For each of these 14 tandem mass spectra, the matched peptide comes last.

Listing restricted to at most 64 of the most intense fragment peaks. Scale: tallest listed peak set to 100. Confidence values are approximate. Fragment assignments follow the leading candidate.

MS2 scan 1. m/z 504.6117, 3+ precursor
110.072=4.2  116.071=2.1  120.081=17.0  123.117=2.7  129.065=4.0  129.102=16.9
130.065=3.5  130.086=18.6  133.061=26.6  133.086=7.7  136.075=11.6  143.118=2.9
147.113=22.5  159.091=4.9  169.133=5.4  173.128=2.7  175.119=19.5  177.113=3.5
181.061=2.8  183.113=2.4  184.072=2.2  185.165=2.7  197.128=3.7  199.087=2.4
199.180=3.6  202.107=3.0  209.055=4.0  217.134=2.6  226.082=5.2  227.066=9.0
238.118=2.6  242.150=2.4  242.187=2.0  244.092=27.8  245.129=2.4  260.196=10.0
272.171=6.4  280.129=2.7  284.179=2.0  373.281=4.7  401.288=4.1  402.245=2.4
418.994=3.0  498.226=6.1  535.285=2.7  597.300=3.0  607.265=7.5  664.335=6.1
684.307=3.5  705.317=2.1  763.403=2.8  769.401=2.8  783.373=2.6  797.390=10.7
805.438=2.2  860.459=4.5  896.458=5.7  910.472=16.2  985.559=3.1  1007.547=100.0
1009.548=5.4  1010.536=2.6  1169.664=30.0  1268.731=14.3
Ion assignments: 129.102: y1-H2O | 130.086: y1-NH3 | 147.113: y1 | 159.091: immonium W | 226.082: b2-H2O | 227.066: b2-NH3 | 242.187: y2-H2O | 244.092: b2 | 260.196: y2 | 373.281: y3 | 498.226: internal PRED | 684.307: internal PREDW | 797.390: internal PREDWL | 1169.664: y9 | 1268.731: y10
Possible peptides:
1. DQVPREDWLLIK (fairly high)
Mass error: -0.7 ppm
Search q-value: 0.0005

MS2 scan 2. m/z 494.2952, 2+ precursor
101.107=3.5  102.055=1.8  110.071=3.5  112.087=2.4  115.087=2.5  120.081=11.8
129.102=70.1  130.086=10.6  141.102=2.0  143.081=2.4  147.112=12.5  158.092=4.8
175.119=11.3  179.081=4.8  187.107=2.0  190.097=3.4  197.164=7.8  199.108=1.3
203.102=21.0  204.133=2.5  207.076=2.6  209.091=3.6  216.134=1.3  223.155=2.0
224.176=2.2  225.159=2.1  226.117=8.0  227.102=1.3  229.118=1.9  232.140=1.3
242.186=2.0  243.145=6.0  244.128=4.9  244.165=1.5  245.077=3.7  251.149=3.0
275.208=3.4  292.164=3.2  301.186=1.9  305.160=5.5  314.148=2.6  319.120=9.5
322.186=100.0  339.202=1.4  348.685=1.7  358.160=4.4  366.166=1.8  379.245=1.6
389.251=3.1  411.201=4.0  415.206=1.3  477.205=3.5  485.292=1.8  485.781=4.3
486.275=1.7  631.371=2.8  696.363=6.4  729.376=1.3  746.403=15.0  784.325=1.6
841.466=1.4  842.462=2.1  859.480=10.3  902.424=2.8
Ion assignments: 101.107: a1 | 102.055: immonium E | 129.102: y1-H2O | 130.086: y1-NH3 | 147.112: y1 | 224.176: b2-H2O | 225.159: b2-NH3 | 242.186: b2 | 275.208: y2 | 339.202: b3-H2O | 348.685: b6-NH3++ | 358.160: internal IDE | 389.251: y3 | 485.292: precursor-H2O++ | 485.781: precursor-NH3++ | 631.371: y5 | 696.363: b6-NH3 | 729.376: y6-NH3 | 746.403: y6 | 841.466: b7 | 842.462: y7-NH3 | 859.480: y7
Possible peptides:
1. KIDEINKK (high)
Mass error: -0.2 ppm
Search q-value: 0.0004

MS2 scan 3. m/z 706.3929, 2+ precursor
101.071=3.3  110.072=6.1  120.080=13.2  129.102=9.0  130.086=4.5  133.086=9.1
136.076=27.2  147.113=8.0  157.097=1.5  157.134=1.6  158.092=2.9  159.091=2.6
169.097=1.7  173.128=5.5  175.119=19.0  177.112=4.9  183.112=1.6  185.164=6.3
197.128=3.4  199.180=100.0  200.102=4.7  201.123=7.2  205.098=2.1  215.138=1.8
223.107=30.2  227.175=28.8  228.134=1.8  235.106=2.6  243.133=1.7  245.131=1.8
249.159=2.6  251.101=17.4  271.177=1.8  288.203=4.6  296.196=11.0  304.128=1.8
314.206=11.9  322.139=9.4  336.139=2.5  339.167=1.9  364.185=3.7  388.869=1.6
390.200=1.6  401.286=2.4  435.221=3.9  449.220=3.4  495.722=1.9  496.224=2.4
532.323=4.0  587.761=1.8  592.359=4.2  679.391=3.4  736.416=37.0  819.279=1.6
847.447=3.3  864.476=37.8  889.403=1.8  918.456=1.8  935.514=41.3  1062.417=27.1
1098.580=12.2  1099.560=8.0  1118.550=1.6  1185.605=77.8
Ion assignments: 101.071: immonium Q | 120.080: immonium F | 136.076: immonium Y | 158.092: y1-NH3 | 173.128: internal IS-CO | 175.119: y1 | 183.112: internal IS-H2O | 199.180: a2 | 200.102: internal AQ | 201.123: internal IS | 205.098: internal GF | 223.107: internal SY-CO | 227.175: b2 | 235.106: internal YA | 245.131: internal ML | 251.101: internal SY | 271.177: y2-NH3 | 288.203: y2 | 296.196: b3-H2O | 304.128: internal SYA-H2O | 314.206: b3 | 322.139: internal SYA | 336.139: internal GFM | 364.185: internal ISY | 401.286: y3 | 435.221: internal ISYA | 449.220: internal GFML | 532.323: y4 | 679.391: y5 | 736.416: y6 | 847.447: y7-NH3 | 864.476: y7 | 935.514: y8 | 1098.580: y9 | 1185.605: y10
Possible peptides:
1. IISYAQGFMLIR (high)
Mass error: +1.3 ppm
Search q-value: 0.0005

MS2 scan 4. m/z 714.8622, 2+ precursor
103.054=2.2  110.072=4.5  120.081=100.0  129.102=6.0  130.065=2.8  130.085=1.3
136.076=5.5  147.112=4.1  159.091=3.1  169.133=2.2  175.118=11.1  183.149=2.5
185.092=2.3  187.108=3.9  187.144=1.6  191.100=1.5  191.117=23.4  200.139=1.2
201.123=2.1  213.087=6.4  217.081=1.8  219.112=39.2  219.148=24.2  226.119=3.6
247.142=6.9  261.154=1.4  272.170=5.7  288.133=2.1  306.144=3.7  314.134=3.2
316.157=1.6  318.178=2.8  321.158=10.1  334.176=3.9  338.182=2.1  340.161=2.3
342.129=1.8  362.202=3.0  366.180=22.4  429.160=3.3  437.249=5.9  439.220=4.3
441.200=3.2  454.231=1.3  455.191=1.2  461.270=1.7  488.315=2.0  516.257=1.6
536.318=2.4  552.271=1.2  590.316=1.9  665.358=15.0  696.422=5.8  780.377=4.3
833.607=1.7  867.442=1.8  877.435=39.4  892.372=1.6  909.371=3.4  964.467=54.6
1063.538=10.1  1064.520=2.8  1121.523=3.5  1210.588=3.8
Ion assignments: 120.081: immonium F | 136.076: immonium Y | 175.118: y1 | 185.092: internal SP | 187.108: internal VS | 191.117: a2 | 213.087: internal PD | 219.112: b2 | 219.148: internal FV-CO | 247.142: internal FV | 318.178: internal AFV | 321.158: y2-NH3 | 334.176: internal FVS | 338.182: y2 | 342.129: internal PDE | 366.180: b3 | 429.160: internal SPDE | 437.249: y3 | 439.220: y7++ | 536.318: y4 | 552.271: b5 | 665.358: y5 | 780.377: y6 | 877.435: y7 | 964.467: y8 | 1063.538: y9 | 1210.588: y10
Possible peptides:
1. FAFVSPDEVVYR (high)
Mass error: +0.9 ppm
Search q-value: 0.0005

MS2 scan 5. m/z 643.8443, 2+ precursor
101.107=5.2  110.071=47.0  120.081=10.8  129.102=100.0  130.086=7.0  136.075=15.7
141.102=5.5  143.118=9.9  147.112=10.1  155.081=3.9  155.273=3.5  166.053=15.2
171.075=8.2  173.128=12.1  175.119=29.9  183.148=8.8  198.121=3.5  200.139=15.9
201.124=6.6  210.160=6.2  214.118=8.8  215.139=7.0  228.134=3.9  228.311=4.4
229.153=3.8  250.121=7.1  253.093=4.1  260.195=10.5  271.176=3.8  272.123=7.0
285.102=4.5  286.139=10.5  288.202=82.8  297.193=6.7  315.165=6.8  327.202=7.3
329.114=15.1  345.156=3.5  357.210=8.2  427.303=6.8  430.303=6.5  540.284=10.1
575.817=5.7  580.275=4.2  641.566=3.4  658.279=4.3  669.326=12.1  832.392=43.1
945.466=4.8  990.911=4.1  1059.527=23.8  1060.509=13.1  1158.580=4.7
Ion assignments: 101.107: a1 | 110.071: immonium H | 136.075: immonium Y | 175.119: y1 | 200.139: internal NI-CO | 210.160: b2-H2O | 214.118: internal VN | 228.134: internal NI | 253.093: internal HD | 271.176: y2-NH3 | 288.202: y2 | 327.202: internal VNI | 540.284: y4 | 669.326: y5 | 832.392: y6 | 945.466: y7 | 1059.527: y8 | 1158.580: y9
Possible peptides:
1. KVNIYEHDLR (high)
Mass error: -3.0 ppm
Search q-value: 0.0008

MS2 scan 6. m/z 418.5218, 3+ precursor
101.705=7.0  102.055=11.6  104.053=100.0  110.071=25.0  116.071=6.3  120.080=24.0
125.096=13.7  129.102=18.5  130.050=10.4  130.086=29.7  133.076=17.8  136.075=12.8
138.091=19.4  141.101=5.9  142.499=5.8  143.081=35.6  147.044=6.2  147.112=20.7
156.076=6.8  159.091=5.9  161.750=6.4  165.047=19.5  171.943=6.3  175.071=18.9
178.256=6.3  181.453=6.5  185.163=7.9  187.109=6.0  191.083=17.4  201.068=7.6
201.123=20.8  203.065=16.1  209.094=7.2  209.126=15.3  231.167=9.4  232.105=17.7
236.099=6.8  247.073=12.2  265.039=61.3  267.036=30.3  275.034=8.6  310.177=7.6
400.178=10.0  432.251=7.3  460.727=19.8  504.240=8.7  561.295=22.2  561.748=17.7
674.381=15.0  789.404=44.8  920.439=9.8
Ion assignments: 102.055: immonium E | 104.053: immonium M | 129.102: y1-H2O | 130.086: y1-NH3 | 147.112: y1 | 247.073: b2 | 432.251: y3 | 460.727: y7++ | 504.240: y8++ | 561.295: y4 | 561.748: y9++ | 674.381: y5 | 789.404: y6 | 920.439: y7
Possible peptides:
1. MDSMDLEREK (high)
Mass error: +0.6 ppm
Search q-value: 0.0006

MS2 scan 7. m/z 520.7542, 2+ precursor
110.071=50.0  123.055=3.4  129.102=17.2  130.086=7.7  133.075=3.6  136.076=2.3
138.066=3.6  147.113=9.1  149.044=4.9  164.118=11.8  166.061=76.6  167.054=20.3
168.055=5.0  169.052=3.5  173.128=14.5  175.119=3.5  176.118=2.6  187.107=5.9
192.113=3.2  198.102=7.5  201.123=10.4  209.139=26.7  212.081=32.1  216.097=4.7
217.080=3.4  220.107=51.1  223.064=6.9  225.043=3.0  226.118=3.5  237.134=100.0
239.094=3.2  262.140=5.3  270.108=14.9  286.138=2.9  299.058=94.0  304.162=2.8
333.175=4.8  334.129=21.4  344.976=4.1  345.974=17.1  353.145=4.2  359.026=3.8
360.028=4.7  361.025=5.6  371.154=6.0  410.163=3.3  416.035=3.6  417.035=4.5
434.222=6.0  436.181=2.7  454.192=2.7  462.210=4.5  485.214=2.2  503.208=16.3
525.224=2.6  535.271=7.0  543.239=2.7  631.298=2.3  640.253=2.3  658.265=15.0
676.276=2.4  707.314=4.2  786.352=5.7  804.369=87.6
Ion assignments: 110.071: immonium H | 129.102: y1-H2O | 130.086: y1-NH3 | 147.113: y1 | 209.139: a2 | 237.134: b2 | 262.140: y2 | 270.108: internal PGD | 333.175: y3 | 371.154: internal PGDT | 434.222: y4 | 462.210: y9-H2O++ | 535.271: y5 | 543.239: internal PGDTTA | 707.314: y7 | 786.352: y8-H2O | 804.369: y8
Possible peptides:
1. VHPGDTTADK (high)
Mass error: +0.4 ppm
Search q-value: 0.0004

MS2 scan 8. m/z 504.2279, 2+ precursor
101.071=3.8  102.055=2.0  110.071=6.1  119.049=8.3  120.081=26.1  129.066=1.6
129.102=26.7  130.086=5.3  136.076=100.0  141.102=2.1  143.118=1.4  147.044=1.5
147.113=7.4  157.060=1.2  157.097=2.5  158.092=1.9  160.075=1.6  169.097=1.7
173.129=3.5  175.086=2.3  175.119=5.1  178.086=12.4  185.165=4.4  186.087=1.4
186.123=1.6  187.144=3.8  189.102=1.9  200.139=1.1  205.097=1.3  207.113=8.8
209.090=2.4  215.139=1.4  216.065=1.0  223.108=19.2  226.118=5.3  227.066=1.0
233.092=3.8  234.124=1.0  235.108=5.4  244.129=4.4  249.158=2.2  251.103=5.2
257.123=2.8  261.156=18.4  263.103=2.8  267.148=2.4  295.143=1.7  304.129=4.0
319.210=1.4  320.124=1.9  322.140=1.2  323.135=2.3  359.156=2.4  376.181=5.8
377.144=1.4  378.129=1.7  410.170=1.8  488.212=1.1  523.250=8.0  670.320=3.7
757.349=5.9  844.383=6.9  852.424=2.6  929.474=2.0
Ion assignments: 120.081: immonium F | 129.102: y1-H2O | 130.086: y1-NH3 | 136.076: immonium Y | 147.113: y1 | 207.113: internal SF-CO | 223.108: a2 | 233.092: b2-H2O | 235.108: internal SF | 244.129: y2-NH3 | 251.103: b2 | 261.156: y2 | 263.103: internal FD | 267.148: internal FF-CO | 295.143: internal FF | 304.129: internal SSF-H2O | 320.124: b3-H2O | 322.140: internal SSF | 359.156: y3-NH3 | 376.181: y3 | 377.144: internal FDN | 410.170: internal FFD | 523.250: y4 | 670.320: y5 | 757.349: y6 | 844.383: y7
Possible peptides:
1. YSSFFDNK (high)
Mass error: +1.6 ppm
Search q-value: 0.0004

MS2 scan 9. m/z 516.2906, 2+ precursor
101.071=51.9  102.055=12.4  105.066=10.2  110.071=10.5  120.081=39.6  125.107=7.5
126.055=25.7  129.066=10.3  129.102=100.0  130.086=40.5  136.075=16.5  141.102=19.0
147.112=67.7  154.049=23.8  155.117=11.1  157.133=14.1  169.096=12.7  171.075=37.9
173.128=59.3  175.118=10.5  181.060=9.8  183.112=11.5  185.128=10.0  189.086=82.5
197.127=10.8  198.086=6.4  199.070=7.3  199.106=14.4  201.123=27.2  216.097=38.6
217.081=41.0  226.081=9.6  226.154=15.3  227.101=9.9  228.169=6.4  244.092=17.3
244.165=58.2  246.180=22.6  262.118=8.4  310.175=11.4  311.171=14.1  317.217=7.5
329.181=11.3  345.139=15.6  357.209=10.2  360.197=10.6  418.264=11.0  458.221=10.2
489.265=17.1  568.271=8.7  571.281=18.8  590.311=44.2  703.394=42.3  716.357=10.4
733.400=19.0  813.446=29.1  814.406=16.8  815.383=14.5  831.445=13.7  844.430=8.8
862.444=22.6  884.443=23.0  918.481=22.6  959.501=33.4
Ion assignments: 101.071: immonium Q | 102.055: immonium E | 129.102: y1-H2O | 130.086: y1-NH3 | 147.112: y1 | 173.128: a2 | 183.112: b2-H2O | 201.123: b2 | 228.169: y2-H2O | 246.180: y2 | 311.171: b3-H2O | 329.181: b3 | 345.139: internal TNE | 357.209: y3-H2O | 458.221: internal LTNE | 489.265: y4 | 590.311: y5 | 703.394: y6 | 813.446: y7-H2O | 831.445: y7 | 918.481: y8
Possible peptides:
1. LSQLTNEVK (high)
Mass error: +0.7 ppm
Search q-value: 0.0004

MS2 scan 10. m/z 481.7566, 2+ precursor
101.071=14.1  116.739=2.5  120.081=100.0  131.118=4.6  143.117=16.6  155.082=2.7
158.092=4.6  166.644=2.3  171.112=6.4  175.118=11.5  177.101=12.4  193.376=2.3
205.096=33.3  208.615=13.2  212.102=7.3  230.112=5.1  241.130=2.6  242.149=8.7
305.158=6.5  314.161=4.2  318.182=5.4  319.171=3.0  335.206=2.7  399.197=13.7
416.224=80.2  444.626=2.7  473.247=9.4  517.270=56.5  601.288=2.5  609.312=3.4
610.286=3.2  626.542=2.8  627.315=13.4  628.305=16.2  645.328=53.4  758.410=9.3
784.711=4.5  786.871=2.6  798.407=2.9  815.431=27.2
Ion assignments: 101.071: immonium Q | 120.081: immonium F | 143.117: internal GL-CO | 155.082: internal PG | 158.092: y1-NH3 | 171.112: internal GL | 175.118: y1 | 177.101: a2 | 205.096: b2 | 208.615: y4++ | 212.102: internal QT-H2O | 230.112: internal QT | 242.149: internal LQ | 314.161: y6-H2O++ | 318.182: b3 | 319.171: y3 | 399.197: y4-NH3 | 416.224: y4 | 517.270: y5 | 627.315: b6-NH3 | 628.305: y6-NH3 | 645.328: y6 | 758.410: y7 | 798.407: y8-NH3 | 815.431: y8
Possible peptides:
1. FGLQTPGSR (high)
Mass error: +0.5 ppm
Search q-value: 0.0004

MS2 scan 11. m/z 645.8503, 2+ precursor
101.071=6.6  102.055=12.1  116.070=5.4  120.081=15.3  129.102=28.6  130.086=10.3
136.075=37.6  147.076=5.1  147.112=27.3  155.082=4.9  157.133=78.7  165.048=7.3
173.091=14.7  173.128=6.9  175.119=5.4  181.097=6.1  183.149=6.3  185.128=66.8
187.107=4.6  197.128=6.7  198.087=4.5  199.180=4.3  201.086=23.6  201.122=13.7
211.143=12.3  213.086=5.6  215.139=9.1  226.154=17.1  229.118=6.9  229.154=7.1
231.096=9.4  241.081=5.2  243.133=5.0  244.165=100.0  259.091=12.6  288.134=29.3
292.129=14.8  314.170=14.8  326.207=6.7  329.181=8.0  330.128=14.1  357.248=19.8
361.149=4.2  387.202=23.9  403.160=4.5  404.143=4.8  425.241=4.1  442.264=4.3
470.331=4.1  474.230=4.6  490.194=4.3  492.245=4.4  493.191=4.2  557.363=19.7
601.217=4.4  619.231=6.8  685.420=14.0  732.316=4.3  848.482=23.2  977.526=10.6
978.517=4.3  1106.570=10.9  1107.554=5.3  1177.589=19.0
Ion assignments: 101.071: immonium Q | 102.055: immonium E | 129.102: y1-H2O | 130.086: y1-NH3 | 136.075: immonium Y | 147.112: y1 | 157.133: a2 | 173.091: internal AE-CO | 173.128: internal SL-CO | 183.149: internal LP-CO | 185.128: b2 | 201.086: internal AE | 201.122: internal SL | 211.143: internal LP | 226.154: y2-H2O | 231.096: internal EE-CO | 241.081: internal EE-H2O | 244.165: y2 | 259.091: internal EE | 292.129: internal YQ | 314.170: b3 | 329.181: internal QSL | 330.128: internal AEE | 357.248: y3 | 442.264: internal QSLL | 470.331: y4 | 492.245: internal YQSL | 493.191: internal AEEY | 557.363: y5 | 685.420: y6 | 848.482: y7 | 977.526: y8 | 1106.570: y9
Possible peptides:
1. IAEEYQSLLPK (high)
Mass error: -0.5 ppm
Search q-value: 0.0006

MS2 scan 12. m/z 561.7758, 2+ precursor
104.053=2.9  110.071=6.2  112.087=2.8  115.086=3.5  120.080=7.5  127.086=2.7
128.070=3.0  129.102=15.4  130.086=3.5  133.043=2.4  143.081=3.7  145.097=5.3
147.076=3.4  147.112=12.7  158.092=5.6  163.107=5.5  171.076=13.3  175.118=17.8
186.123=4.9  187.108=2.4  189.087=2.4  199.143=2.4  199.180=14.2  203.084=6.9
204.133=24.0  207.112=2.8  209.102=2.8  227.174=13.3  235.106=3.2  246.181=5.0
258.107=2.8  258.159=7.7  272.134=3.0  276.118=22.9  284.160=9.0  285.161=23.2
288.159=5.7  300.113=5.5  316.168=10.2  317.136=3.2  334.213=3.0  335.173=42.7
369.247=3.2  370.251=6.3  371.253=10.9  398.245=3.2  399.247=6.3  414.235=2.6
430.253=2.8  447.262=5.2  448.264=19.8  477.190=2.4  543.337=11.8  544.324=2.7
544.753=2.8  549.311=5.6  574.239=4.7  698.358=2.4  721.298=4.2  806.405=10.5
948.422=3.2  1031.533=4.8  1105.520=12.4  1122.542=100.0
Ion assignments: 112.087: immonium R-NH3 | 120.080: immonium F | 133.043: a1 | 158.092: y1-NH3 | 175.118: y1 | 272.134: y2-NH3 | 300.113: b2-NH3 | 317.136: b2 | 549.311: y4 | 574.239: b4 | 721.298: b5 | 806.405: y6 | 948.422: b7 | 1122.542: precursor
Possible peptides:
1. C(+57.02)RQEFLNR (fairly high)
Mass error: -2.6 ppm
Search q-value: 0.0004

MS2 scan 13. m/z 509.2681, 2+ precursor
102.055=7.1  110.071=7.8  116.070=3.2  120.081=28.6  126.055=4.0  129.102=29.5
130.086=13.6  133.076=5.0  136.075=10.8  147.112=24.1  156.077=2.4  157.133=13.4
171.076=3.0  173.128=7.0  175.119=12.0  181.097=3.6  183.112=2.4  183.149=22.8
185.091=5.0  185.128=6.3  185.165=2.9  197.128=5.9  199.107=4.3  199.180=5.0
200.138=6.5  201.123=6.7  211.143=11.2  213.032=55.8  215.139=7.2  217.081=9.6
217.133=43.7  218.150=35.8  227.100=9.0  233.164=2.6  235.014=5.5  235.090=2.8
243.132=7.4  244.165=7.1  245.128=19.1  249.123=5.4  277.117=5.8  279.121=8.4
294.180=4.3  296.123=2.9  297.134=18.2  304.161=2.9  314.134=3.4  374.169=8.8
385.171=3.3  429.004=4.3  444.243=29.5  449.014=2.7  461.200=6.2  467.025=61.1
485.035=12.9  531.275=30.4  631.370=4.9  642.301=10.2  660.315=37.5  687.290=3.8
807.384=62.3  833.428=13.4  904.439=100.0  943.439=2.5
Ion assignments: 102.055: immonium E | 120.081: immonium F | 129.102: y1-H2O | 130.086: y1-NH3 | 147.112: y1 | 183.149: a2 | 185.091: internal SP | 199.107: internal PE-CO | 200.138: y2-H2O | 201.123: y2-NH3 | 211.143: b2 | 217.081: internal ES | 217.133: internal PF-CO | 218.150: y2 | 227.100: internal PE | 245.128: internal PF | 249.123: internal FE-CO | 277.117: internal FE | 296.123: internal ESP-H2O | 314.134: internal ESP | 374.169: internal PFE | 385.171: internal SPEA | 444.243: y4 | 461.200: internal PFES | 531.275: y5 | 642.301: y6-H2O | 660.315: y6 | 687.290: internal PFESPE | 807.384: y7 | 904.439: y8
Possible peptides:
1. LPFESPEAK (high)
Mass error: +3.7 ppm
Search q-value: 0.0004

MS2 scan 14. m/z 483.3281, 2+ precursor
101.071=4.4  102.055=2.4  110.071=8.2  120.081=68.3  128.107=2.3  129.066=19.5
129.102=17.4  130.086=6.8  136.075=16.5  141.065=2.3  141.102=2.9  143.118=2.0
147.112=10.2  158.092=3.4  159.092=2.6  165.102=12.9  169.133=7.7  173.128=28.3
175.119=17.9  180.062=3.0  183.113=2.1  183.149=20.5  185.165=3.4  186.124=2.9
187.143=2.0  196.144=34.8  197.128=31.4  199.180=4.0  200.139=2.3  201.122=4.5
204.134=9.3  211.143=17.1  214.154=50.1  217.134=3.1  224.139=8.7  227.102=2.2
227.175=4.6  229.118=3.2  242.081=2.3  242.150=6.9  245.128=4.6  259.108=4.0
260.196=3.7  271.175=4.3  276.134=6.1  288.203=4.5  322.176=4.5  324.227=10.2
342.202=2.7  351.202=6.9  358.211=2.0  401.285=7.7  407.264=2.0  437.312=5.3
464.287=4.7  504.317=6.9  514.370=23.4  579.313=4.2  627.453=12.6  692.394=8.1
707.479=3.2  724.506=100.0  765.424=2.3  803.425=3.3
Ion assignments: 101.071: a1 | 158.092: y1-NH3 | 175.119: y1 | 214.154: a2 | 224.139: b2-H2O | 242.150: b2 | 271.175: y2-NH3 | 288.203: y2 | 322.176: b3-NH3 | 324.227: internal LPL | 401.285: y3 | 437.312: internal LPLL | 514.370: y4 | 627.453: y5 | 707.479: y6-NH3 | 724.506: y6
Possible peptides:
1. QLPLLILR (high)
Mass error: -1.7 ppm
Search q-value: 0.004

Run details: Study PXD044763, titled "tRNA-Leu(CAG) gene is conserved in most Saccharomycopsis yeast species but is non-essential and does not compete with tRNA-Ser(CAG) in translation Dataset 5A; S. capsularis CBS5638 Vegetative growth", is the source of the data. The material is from Saccharomycopsis capsularis. Cells scraped from YPD agar; Preomics iST lysis, LysC/trypsin digestion, with or without iST column fractionation; C18 nanoLC (60 or 180 min gradient) on Q Exactive, data-dependent top-12 HCD. Protein cleavage by trypsin. Instrument of acquisition: Q Exactive. The software merged each recognised isotope cluster into one peak at charge 1.